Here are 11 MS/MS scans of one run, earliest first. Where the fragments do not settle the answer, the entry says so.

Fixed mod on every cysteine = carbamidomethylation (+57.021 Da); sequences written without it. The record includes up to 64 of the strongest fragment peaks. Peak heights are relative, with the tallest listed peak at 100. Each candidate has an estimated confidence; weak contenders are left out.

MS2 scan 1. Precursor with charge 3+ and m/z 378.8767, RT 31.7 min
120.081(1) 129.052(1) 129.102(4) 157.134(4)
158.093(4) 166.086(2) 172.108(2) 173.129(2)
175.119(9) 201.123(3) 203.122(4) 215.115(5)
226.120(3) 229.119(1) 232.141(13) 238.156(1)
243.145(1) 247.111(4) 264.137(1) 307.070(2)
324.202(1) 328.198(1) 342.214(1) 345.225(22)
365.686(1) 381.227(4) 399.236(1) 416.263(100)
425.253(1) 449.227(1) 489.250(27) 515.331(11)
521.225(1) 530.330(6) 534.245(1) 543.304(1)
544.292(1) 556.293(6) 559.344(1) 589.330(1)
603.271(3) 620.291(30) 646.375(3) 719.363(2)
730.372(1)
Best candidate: NKVM[Oxidation]MVALGR (very high)
Modified residues: oxidation on M4
Chemical formula: C47H87N15O13S2
Monoisotopic mass: 1133.6049 Da
Intensity explained: 84%
Precursor neutral mass: 1133.608 Da
Fragment annotation: 158.09 [y1-NH3] | 175.12 [y1] | 215.12 [y2-NH3] | 226.12 [b2-NH3] | 232.14 [y2] | 243.15 [b2] | 247.11 [int(VM[Oxidation])] | 324.20 [b3-H2O] | 328.20 [y3-NH3] | 342.21 [b3] | 345.23 [y3] | 399.24 [y4-NH3] | 416.26 [y4] | 425.25 [b4-CH4SO] | 489.25 [b4] | 515.33 [y5] | 556.29 [b5-CH4SO] | 603.27 [b5-NH3] | 620.29 [b5] | 646.38 [y6] | 719.36 [b6]

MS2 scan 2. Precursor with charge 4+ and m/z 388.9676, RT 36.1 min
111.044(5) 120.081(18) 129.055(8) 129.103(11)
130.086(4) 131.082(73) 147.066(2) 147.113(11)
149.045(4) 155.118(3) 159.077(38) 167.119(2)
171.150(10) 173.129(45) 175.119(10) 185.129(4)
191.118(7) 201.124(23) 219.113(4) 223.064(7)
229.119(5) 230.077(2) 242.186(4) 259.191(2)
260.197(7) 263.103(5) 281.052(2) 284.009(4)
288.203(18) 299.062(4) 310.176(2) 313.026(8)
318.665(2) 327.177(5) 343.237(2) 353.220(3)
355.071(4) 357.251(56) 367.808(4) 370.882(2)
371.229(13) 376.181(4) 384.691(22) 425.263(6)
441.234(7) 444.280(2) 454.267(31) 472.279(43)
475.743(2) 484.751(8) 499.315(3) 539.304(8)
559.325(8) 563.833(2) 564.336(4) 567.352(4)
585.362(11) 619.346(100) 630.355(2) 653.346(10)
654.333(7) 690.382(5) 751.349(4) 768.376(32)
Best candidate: KLETLSLN[Deamidated]NNHLR (high); KLETLSLNN[Deamidated]NHLR (very low)
The fragments leave the site open.
Modified residues: deamidation on N8
Chemical formula: C66H113N21O22
Monoisotopic mass: 1551.8369 Da
Intensity explained: 33%
Precursor neutral mass: 1551.841 Da
Fragment annotation under the best match: 175.12 [y1] | 242.19 [b2] | 288.20 [y2] | 318.67 [y5-NH3++] | 327.18 [y5++] | 343.24 [a3] | 353.22 [b3-H2O] | 371.23 [b3] | 376.18 [y6-NH3++] | 384.69 [y6++] | 425.26 [y3] | 441.23 [y7++] | 444.28 [a4] | 454.27 [b4-H2O] | 472.28 [b4] | 475.74 [y8-H2O++] | 484.75 [y8++] | 539.30 [y4] | 567.35 [b5-H2O] | 585.36 [b5] | 653.35 [y5] | 751.35 [y6-NH3] | 768.38 [y6]

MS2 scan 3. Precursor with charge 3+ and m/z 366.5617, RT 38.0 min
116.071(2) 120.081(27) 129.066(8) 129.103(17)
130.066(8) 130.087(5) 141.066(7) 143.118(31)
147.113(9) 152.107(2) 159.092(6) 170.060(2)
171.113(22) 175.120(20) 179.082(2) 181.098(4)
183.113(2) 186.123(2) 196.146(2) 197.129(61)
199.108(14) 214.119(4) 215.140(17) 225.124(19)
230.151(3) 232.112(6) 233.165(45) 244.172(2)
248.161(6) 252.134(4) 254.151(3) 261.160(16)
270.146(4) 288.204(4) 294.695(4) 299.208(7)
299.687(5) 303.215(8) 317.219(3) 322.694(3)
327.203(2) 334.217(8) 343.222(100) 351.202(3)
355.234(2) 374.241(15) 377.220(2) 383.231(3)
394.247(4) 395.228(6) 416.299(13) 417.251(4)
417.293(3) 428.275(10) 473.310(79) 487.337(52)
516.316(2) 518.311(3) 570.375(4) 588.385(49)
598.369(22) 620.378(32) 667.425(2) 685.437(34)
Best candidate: Q[Deamidated]LGLPTALKR (very high)
Modified residues: deamidation on Q1
Chemical formula: C49H88N14O14
Monoisotopic mass: 1096.6604 Da
Intensity explained: 41%
Precursor neutral mass: 1096.663 Da
Fragment annotation: 175.12 [y1] | 215.14 [a2] | 225.12 [b2-H2O] | 244.17 [y4++] | 252.13 [int(PTA-H2O)] | 270.15 [int(PTA)] | 294.70 [y5++] | 303.22 [y2] | 334.22 [y6-H2O++] | 343.22 [y6++] | 383.23 [int(LPTA)] | 395.23 [b4-H2O] | 416.30 [y3] | 428.28 [y8++] | 487.34 [y4] | 570.38 [y5-H2O] | 588.39 [y5] | 667.43 [y6-H2O] | 685.44 [y6]

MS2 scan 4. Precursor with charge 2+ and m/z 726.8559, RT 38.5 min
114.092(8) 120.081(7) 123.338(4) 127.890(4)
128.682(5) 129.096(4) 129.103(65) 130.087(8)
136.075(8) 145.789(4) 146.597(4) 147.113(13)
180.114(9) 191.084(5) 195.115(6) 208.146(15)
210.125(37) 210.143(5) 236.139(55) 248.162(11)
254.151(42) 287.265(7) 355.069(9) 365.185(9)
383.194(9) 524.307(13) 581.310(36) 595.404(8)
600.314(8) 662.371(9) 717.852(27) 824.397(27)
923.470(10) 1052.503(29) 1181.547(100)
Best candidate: [Acetyl]-TKEEVNEWFTK (very high)
Modified residues: acetylation on the N-terminus
Chemical formula: C66H97N15O22
Monoisotopic mass: 1451.6933 Da
Intensity explained: 62%
Precursor neutral mass: 1451.697 Da
Fragment annotation: 120.08 [immonium F] | 129.10 [y1-H2O] | 130.09 [y1-NH3] | 147.11 [y1] | 248.16 [y2] | 254.15 [b2-H2O] | 383.19 [b3-H2O] | 581.31 [y4] | 717.85 [p-H2O++] | 824.40 [y6] | 923.47 [y7] | 1052.50 [y8] | 1181.55 [y9]

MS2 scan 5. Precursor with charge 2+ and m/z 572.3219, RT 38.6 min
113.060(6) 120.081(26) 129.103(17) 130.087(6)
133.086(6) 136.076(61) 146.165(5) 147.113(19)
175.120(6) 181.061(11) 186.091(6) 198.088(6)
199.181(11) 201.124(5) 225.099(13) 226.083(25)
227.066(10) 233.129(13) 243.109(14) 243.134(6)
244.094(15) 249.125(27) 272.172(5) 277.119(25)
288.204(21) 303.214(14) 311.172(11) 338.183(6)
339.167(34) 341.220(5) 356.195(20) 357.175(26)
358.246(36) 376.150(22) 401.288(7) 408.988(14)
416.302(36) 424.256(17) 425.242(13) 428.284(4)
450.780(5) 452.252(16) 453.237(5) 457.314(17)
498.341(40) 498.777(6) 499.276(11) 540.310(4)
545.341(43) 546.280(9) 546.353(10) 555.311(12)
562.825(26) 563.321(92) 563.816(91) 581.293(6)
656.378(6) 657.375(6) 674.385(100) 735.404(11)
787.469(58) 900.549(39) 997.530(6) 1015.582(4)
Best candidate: QN[Deamidated]LIEELRK (high); Q[Deamidated]NLIEELRK (very low)
The fragments leave the site open.
Modified residues: deamidation on N2
Chemical formula: C49H86N14O17
Monoisotopic mass: 1142.6295 Da
Intensity explained: 55%
Precursor neutral mass: 1142.629 Da
Fragment annotation under the best match: 129.10 [y1-H2O] | 130.09 [y1-NH3] | 147.11 [y1] | 226.08 [b2-H2O] | 227.07 [b2-NH3] | 243.13 [int(IE)] | 244.09 [b2] | 303.21 [y2] | 339.17 [b3-H2O] | 357.18 [b3] | 416.30 [y3] | 450.78 [y7++] | 452.25 [b4-H2O] | 453.24 [b4-NH3] | 499.28 [b8++] | 545.34 [y4] | 563.32 [p-H2O++] | 563.82 [p-NH3++] | 581.29 [b5-H2O] | 656.38 [y5-H2O] | 674.39 [y5] | 787.47 [y6] | 900.55 [y7] | 997.53 [b8] | 1015.58 [y8]

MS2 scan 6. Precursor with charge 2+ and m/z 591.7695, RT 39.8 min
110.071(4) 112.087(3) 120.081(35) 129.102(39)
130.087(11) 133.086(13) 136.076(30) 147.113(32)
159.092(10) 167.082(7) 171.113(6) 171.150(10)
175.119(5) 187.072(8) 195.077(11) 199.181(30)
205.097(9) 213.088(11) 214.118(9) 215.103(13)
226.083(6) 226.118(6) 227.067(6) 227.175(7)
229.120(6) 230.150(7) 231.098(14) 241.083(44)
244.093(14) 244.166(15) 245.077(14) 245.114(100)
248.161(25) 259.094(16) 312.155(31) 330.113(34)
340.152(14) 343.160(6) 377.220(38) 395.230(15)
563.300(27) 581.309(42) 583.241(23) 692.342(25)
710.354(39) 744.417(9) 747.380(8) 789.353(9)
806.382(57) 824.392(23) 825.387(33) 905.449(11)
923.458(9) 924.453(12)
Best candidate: EEVN[Deamidated]EWFTK (very high)
Modified residues: deamidation on N4
Chemical formula: C54H75N11O19
Monoisotopic mass: 1181.5241 Da
Intensity explained: 50%
Precursor neutral mass: 1181.524 Da
Fragment annotation: 120.08 [immonium F] | 129.10 [y1-H2O] | 130.09 [y1-NH3] | 147.11 [y1] | 159.09 [immonium W] | 215.10 [int(VN[Deamidated])] | 227.07 [int(N[Deamidated]E-H2O)] | 229.12 [int(EV)] | 230.15 [y2-H2O] | 231.10 [a2] | 241.08 [b2-H2O] | 245.08 [int(N[Deamidated]E)] | 248.16 [y2] | 259.09 [b2] | 340.15 [b3-H2O] | 377.22 [y3-H2O] | 395.23 [y3] | 563.30 [y4-H2O] | 581.31 [y4] | 692.34 [y5-H2O] | 710.35 [y5] | 825.39 [y6] | 924.45 [y7]

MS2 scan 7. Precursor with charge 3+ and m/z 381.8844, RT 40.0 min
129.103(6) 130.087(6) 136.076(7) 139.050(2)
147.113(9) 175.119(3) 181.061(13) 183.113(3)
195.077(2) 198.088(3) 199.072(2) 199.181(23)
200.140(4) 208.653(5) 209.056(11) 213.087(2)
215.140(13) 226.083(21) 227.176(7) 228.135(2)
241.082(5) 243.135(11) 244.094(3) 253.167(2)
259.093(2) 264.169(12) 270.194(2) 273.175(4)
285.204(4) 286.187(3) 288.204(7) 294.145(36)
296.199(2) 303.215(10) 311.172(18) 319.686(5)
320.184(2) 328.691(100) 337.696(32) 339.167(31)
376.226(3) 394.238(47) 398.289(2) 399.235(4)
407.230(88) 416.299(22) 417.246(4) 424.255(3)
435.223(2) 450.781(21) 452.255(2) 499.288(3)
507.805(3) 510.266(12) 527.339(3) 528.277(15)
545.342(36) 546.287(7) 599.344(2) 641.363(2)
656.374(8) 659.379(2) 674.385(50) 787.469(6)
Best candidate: Q[Deamidated]NLIEELRK (high)
Modified residues: deamidation on Q1
Chemical formula: C49H86N14O17
Monoisotopic mass: 1142.6295 Da
Intensity explained: 68%
Precursor neutral mass: 1142.631 Da
Fragment annotation: 129.10 [y1-H2O] | 130.09 [y1-NH3] | 147.11 [y1] | 199.18 [int(LI-CO)] | 200.14 [y3-NH3++] | 208.65 [y3++] | 215.14 [int(IE-CO)] | 226.08 [b2-H2O] | 227.18 [int(LI)] | 228.14 [int(NL)] | 241.08 [int(EE-H2O)] | 243.14 [int(IE)] | 244.09 [b2] | 259.09 [int(EE)] | 264.17 [y4-H2O++] | 270.19 [int(LR)] | 273.18 [y4++] | 285.20 [y2-H2O] | 286.19 [y2-NH3] | 303.22 [y2] | 328.69 [y5-H2O++] | 337.70 [y5++] | 339.17 [b3-H2O] | 394.24 [y6++] | 398.29 [y3-H2O] | 399.24 [int(ELR)] | 416.30 [y3] | 450.78 [y7++] | 452.26 [b4-H2O] | 499.29 [y8-NH3++] | 507.81 [y8++] | 528.28 [int(EELR)] | 545.34 [y4] | 656.37 [y5-H2O] | 674.39 [y5] | 787.47 [y6]

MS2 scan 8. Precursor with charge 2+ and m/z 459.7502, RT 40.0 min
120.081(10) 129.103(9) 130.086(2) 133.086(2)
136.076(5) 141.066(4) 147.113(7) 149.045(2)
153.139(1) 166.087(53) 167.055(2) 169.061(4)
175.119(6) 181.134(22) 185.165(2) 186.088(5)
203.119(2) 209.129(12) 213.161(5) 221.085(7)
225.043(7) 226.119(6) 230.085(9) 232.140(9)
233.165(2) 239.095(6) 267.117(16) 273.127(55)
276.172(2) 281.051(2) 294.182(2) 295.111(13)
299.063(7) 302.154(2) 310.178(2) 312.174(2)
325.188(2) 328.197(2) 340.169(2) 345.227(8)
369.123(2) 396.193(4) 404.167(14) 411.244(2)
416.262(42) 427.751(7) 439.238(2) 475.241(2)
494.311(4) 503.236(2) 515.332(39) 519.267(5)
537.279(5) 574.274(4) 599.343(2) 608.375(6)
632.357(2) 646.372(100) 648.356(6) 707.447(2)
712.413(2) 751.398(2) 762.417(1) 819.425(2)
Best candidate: [Acetyl]-VMMVALGR (very high)
Modified residues: acetylation on the N-terminus
Chemical formula: C39H71N11O10S2
Monoisotopic mass: 917.4827 Da
Intensity explained: 50%
Precursor neutral mass: 917.486 Da
Fragment annotation: 175.12 [y1] | 232.14 [y2] | 273.13 [b2] | 302.15 [int(MVA)] | 328.20 [y3-NH3] | 345.23 [y3] | 404.17 [b3] | 416.26 [y4] | 475.24 [a4] | 503.24 [b4] | 515.33 [y5] | 574.27 [b5] | 646.37 [y6]

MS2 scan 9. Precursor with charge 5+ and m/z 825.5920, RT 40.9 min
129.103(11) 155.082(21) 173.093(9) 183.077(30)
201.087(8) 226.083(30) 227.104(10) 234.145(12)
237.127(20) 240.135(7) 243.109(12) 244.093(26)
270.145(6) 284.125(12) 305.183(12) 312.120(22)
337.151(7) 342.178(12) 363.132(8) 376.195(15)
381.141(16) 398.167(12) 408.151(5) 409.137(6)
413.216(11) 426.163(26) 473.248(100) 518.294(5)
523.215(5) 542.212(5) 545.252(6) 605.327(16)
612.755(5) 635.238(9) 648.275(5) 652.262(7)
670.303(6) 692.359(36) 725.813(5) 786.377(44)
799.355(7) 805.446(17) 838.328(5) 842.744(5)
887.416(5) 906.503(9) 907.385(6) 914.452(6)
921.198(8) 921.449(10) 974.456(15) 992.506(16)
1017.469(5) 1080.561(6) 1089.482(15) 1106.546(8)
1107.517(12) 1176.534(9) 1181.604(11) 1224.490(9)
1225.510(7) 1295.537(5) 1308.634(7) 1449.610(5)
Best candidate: EAENPEGEEKEAATLEVERPLPMEVEKN[Deamidated]STPSEPGSGR (low)
Precursor neutral mass: 4122.924 Da
Fragment annotation: 155.08 [int(PG)] | 173.09 [a2] | 183.08 [b2-H2O] | 201.09 [b2] | 226.08 [int(EN-H2O)] | 227.10 [int(PE)] | 237.13 [y5++] | 244.09 [int(EN)] | 284.13 [int(PEG)] | 312.12 [b3-H2O] | 376.20 [y4] | 398.17 [int(NPEG)] | 426.16 [b4-H2O] | 473.25 [y5] | 523.22 [b5-H2O] | 542.21 [int(PEGEE)] | 612.76 [b11-H2O++] | 648.28 [b12-H2O++] | 652.26 [b6-H2O] | 670.30 [int(PEGEEK)] | 786.38 [y8] | 838.33 [b8-H2O] | 842.74 [y23+++] | 887.42 [y9] | 974.46 [y10] | 1089.48 [y11] | 1295.54 [b12-H2O] | 1308.63 [y36+++]

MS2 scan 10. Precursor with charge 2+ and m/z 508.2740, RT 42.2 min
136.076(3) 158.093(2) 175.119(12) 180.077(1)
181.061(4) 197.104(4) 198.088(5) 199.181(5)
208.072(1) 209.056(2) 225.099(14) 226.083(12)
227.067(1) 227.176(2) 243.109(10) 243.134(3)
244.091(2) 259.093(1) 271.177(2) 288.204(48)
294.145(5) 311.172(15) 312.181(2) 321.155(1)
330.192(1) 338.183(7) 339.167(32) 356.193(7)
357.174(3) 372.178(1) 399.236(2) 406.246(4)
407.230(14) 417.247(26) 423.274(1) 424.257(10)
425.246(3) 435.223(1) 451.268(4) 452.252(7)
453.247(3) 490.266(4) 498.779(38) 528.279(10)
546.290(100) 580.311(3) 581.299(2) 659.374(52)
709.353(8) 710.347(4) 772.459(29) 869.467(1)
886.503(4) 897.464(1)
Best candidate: QNLIEELR isolated at M+1 (high)
Modified residues: none
Chemical formula: C43H75N13O15
Monoisotopic mass: 1013.5506 Da
Intensity explained: 82%
Precursor neutral mass: 1014.533 Da (M+1 peak)
Fragment annotation: 158.09 [y1-NH3] | 175.12 [y1] | 199.18 [int(LI-CO)] | 225.10 [b2-H2O] | 226.08 [b2-NH3] | 227.18 [int(LI)] | 243.11 [b2] | 243.13 [int(IE)] | 259.09 [int(EE)] | 271.18 [y2-NH3] | 288.20 [y2] | 330.19 [y5++] | 338.18 [b3-H2O] | 339.17 [b3-NH3] | 356.19 [b3] | 372.18 [int(IEE)] | 399.24 [y3-H2O] | 417.25 [y3] | 451.27 [b4-H2O] | 452.25 [b4-NH3] | 498.78 [p-H2O++] | 528.28 [y4-H2O] | 546.29 [y4] | 580.31 [b5-H2O] | 581.30 [b5-NH3] | 659.37 [y5] | 709.35 [b6-H2O] | 772.46 [y6] | 886.50 [y7]

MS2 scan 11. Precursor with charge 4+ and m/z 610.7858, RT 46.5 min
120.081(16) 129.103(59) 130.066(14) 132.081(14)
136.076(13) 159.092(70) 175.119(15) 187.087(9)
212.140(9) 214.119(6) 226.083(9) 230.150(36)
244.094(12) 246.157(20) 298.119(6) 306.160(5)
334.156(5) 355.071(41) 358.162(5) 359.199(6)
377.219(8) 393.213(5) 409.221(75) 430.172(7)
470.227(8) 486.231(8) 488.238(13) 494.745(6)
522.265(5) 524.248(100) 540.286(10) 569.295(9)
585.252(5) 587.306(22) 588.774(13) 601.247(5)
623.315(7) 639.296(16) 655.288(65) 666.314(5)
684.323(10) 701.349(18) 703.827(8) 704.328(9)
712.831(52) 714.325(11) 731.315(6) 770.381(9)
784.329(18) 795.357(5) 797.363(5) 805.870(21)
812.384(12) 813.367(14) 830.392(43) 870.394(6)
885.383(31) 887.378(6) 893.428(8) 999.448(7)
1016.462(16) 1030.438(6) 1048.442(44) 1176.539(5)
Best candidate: TKEEVNEWFTKYTEMDYAR (very high)
Modified residues: none
Chemical formula: C109H158N26O36S
Monoisotopic mass: 2439.1053 Da
Intensity explained: 79%
Precursor neutral mass: 2439.114 Da
Fragment annotation: 120.08 [immonium F] | 136.08 [immonium Y] | 159.09 [immonium W] | 175.12 [y1] | 212.14 [b2-H2O] | 214.12 [int(VN)] | 226.08 [int(NE-H2O)] | 230.15 [b2] | 244.09 [int(NE)] | 246.16 [y2] | 306.16 [int(WF-CO)] | 334.16 [int(WF)] | 358.16 [int(EEV)] | 377.22 [int(FTK)] | 393.21 [int(TKY)] | 409.22 [y3] | 430.17 [int(NEW)] | 470.23 [b4-H2O] | 488.24 [b4] | 524.25 [y4] | 540.29 [int(FTKY)] | 569.30 [b5-H2O] | 587.31 [b5] | 588.77 [y9++] | 639.30 [y10++] | 655.29 [y5] | 684.32 [b6-NH3] | 701.35 [b6] | 703.83 [y11-H2O++] | 704.33 [y11-H2O++ isotope] | 712.83 [y11++] | 784.33 [y6] | 797.36 [y12-NH3++] | 805.87 [y12++] | 812.38 [b7-H2O] | 813.37 [b7-NH3] | 830.39 [b7] | 870.39 [y13++] | 885.38 [y7] | 893.43 [b14++] | 999.45 [b8-NH3] | 1030.44 [y8-H2O] | 1048.44 [y8] | 1176.54 [y9]

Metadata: Taxonomy: Homo sapiens. Digestion: trypsin. The method of fragmentation was HCD.